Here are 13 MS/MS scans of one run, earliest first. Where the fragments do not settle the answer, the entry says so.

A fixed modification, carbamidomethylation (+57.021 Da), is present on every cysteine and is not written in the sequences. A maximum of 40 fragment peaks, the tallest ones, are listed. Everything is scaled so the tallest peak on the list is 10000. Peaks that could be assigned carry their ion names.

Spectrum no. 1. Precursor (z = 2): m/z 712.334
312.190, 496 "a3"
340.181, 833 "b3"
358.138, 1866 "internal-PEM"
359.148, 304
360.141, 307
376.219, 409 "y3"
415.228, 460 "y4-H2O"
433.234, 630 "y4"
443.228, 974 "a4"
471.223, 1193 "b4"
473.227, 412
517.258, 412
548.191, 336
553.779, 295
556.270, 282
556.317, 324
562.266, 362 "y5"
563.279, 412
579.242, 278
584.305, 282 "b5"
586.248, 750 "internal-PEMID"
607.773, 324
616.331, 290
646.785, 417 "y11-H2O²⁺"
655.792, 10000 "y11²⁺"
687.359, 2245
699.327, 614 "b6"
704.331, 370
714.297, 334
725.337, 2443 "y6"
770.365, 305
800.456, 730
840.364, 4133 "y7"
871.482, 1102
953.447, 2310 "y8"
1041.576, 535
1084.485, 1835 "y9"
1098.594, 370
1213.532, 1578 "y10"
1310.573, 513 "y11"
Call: IPEMIDYEGTQK
Chance of being right: 0.99
Other candidates: none found
Bonds covered: 9 of 11

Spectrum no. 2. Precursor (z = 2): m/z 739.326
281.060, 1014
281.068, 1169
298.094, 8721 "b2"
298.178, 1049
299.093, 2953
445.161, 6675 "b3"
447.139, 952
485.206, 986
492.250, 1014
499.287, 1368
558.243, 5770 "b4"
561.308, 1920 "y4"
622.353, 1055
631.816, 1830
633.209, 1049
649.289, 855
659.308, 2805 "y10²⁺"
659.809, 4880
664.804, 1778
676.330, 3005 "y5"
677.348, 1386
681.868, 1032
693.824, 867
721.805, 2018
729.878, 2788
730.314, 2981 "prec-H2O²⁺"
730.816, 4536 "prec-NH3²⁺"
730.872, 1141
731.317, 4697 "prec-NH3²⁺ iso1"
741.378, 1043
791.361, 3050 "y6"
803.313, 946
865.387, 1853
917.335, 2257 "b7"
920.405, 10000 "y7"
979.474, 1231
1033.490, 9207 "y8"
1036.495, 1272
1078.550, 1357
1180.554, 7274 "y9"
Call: CHFIEDDCLLR
Chance of being right: 0.99
Other candidates: none found
Bonds covered: 7 of 10

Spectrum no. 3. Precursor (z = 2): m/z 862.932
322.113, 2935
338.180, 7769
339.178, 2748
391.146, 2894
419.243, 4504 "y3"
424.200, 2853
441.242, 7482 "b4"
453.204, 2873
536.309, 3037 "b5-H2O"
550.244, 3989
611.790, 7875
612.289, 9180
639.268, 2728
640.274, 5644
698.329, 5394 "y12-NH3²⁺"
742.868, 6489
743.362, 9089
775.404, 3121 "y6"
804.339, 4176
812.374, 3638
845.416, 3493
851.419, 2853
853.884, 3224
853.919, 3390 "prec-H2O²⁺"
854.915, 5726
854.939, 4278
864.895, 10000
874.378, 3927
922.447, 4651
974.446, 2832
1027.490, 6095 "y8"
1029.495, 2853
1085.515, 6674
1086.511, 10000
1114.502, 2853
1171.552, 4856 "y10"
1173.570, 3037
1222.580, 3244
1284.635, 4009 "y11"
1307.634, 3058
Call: LQAQLGSHDVQEMLR
Chance of being right: 0.90
Other candidates: none found
Bonds covered: 5 of 14
Likely also present: GCTALHYAVLADDYR/2 at m/z 862.90, with y2 338.180, y3 453.204, y5 639.268, y7 851.419, b8 874.378, y9 1085.515, y10 1222.580

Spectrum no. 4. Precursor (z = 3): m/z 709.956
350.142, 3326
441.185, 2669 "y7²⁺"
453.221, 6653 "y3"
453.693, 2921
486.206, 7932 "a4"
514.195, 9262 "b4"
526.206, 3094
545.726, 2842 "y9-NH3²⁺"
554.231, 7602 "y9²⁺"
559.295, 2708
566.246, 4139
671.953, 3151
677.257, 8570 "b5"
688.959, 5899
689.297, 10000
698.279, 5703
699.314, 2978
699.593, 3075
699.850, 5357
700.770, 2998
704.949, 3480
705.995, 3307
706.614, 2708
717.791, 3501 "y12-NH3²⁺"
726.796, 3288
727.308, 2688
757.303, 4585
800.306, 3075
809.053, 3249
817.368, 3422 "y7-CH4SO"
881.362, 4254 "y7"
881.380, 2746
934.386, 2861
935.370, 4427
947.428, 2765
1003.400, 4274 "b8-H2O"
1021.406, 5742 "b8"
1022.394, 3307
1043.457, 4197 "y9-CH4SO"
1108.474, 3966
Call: DNFHYWASPEGSM[+15.9949]HFMR
Chance of being right: 0.85
Other candidates: none found
Bonds covered: 5 of 16

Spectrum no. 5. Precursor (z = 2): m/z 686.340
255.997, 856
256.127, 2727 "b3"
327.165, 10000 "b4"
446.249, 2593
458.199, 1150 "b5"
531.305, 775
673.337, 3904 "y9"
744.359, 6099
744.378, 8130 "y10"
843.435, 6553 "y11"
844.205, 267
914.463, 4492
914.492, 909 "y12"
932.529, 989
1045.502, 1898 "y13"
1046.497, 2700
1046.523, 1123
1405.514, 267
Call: [+42.0106]-AAAAMAVAGGGGAGAAR
Chance of being right: 0.90
Other candidates: none found
Bonds covered: 6 of 16

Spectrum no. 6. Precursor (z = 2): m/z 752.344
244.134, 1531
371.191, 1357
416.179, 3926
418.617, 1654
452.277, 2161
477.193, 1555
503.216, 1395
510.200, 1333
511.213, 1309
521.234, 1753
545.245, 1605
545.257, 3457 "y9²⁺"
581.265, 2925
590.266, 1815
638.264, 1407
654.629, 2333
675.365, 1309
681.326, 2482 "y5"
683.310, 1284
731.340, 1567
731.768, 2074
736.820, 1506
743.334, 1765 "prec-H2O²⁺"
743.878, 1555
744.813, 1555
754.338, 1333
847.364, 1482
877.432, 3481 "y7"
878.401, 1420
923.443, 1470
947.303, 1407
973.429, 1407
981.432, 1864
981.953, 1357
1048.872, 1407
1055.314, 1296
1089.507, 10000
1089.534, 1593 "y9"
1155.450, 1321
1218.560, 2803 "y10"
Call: GDIEPDPVTEEFR
Chance of being right: 0.90
Other candidates: none found
Bonds covered: 4 of 12

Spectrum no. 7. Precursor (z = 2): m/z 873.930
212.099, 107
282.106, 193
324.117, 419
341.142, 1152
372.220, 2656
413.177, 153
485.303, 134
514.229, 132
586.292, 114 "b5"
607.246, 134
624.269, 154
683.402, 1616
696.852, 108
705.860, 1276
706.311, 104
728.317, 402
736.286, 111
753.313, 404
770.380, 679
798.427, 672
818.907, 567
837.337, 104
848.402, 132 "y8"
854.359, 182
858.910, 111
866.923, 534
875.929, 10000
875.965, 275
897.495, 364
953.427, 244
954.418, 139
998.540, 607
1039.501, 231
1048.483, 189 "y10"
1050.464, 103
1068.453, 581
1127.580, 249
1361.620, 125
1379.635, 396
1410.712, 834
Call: TLGQWIAENQDSLGSK
Chance of being right: 0.60
Other candidates: none found

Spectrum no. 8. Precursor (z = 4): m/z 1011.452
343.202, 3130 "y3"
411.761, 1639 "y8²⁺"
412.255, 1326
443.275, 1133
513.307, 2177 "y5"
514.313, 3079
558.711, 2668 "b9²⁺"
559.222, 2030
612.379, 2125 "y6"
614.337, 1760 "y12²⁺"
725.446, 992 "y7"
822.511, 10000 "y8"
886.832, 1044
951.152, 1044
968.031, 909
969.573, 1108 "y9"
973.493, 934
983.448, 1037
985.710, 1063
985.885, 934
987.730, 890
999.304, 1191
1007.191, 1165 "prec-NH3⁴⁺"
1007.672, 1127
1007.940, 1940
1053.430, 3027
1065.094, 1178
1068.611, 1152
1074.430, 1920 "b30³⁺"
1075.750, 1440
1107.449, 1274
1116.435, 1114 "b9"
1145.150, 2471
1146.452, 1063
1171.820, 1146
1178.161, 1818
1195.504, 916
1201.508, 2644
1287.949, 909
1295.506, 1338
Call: HCHCSASYLPPDCSVQSDTSPGGSIDSGNFPLVAVPAR
Chance of being right: 0.60
Other candidates: none found

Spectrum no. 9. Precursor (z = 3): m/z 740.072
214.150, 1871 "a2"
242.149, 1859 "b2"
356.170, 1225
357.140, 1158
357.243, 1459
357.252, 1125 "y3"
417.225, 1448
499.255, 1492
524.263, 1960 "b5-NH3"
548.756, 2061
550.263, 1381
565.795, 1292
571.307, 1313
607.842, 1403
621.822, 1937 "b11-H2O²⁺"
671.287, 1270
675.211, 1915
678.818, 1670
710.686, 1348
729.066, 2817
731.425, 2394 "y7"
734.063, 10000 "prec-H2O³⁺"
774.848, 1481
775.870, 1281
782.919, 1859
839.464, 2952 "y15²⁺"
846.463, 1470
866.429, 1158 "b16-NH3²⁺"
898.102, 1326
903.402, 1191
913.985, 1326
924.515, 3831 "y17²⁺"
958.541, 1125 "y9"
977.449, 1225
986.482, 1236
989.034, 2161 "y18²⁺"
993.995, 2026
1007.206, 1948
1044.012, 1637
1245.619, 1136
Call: QLEGINQHINLLNSSSIPLK
Chance of being right: 0.90
Other candidates: none found
Bonds covered: 6 of 19

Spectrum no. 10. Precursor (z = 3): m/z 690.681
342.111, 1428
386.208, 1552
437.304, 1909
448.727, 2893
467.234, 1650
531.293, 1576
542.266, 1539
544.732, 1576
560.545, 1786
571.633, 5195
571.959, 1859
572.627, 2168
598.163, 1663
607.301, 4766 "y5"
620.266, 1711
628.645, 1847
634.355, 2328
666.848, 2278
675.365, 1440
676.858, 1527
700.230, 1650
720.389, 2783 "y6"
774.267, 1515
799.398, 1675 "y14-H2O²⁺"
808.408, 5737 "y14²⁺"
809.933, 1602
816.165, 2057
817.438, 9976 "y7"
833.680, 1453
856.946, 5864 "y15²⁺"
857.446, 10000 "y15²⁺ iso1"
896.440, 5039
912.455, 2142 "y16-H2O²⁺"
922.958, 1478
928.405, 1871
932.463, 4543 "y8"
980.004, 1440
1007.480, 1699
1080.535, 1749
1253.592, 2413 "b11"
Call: EVEPPPKDVFDPLMIESK
Chance of being right: 0.90
Other candidates: none found
Bonds covered: 6 of 17

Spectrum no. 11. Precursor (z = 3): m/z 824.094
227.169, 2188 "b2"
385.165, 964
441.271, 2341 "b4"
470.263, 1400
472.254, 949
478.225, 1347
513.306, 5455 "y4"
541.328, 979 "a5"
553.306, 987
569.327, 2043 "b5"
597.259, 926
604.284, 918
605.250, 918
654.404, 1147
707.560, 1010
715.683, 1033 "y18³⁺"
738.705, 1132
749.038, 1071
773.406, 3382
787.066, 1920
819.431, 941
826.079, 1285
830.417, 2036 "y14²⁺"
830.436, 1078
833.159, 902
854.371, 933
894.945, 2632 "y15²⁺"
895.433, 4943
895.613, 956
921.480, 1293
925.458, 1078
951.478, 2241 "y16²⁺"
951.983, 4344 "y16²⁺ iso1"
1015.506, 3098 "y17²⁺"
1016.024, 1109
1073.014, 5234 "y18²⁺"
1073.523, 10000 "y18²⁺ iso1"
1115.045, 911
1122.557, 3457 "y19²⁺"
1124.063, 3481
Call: ILVDQIEDGIQTTYRPDPQLR
Chance of being right: 0.90
Other candidates: none found
Bonds covered: 7 of 20

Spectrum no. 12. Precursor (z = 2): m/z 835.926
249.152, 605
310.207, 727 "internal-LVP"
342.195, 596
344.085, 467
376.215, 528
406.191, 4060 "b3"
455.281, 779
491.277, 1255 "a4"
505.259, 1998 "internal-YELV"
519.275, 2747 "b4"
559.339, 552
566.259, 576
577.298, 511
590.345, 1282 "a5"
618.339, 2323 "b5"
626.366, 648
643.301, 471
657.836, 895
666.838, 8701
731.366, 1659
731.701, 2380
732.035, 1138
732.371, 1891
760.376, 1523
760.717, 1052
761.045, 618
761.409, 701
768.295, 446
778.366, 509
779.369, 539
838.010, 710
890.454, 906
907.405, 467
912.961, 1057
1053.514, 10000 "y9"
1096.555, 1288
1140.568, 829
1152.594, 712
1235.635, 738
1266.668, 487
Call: IYELVPSFDFLAEK
Chance of being right: 0.60
Other candidates: none found

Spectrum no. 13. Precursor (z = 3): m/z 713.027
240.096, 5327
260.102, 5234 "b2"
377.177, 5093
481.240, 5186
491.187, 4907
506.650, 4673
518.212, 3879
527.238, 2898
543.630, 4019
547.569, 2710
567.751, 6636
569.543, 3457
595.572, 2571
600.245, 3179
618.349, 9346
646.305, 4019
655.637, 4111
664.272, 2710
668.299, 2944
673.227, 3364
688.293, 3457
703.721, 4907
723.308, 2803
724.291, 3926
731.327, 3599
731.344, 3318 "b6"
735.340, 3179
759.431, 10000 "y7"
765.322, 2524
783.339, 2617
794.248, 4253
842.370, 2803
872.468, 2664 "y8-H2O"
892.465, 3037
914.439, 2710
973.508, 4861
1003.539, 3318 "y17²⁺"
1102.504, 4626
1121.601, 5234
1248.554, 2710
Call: MQQEITFQQIMSQIANVK
Chance of being right: 0.60
Other candidates: none found

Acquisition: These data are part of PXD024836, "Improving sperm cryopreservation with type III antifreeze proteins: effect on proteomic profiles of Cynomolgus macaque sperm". Sample details: organism: Macaca fascicularis; material: sperm. The proteins had been digested by trypsin. The mass spectrometer used for acquisition was timsTOF Pro.